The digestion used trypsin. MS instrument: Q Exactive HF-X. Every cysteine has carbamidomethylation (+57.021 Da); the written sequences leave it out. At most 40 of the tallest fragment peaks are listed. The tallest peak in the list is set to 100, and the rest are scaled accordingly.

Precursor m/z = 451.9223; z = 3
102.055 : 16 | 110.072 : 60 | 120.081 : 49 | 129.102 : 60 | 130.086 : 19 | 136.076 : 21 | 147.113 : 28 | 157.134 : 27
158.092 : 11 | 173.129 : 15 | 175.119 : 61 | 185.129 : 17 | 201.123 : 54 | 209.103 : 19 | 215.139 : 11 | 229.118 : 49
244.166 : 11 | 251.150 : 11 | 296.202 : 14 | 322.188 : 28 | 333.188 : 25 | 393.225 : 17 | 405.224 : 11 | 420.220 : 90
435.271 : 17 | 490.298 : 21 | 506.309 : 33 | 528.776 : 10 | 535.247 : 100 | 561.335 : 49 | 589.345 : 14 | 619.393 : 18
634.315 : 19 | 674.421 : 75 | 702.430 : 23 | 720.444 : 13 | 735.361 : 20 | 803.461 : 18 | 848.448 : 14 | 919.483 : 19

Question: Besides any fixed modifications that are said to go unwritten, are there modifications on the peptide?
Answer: None.

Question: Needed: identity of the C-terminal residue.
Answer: That is arginine (R).

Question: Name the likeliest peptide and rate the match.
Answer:
  IAIHALTVDSGTR (confidence 99%)

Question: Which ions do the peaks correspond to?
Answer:
  535.247 y5
  420.220 y4
  175.119 y1
  110.072 imm. H
  201.123 int. TV
  506.309 b5
  322.188 int. AIH
  157.134 a2
  333.188 y3
  702.430 b7-H2O
  735.361 y7
  634.315 y6
  209.103 int. HA
  919.483 y9
  619.393 b6
  435.271 b4
  393.225 int. AIHA
  185.129 b2
  173.129 int. TV-CO
  848.448 y8
  720.444 b7
  158.092 y1-NH3
  251.150 int. IH
  215.139 int. LT
  528.776 y10²⁺

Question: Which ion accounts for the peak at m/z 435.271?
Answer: For m/z 435.271, the assignment is b4: the first 4 residues (IAIH), charge 1+.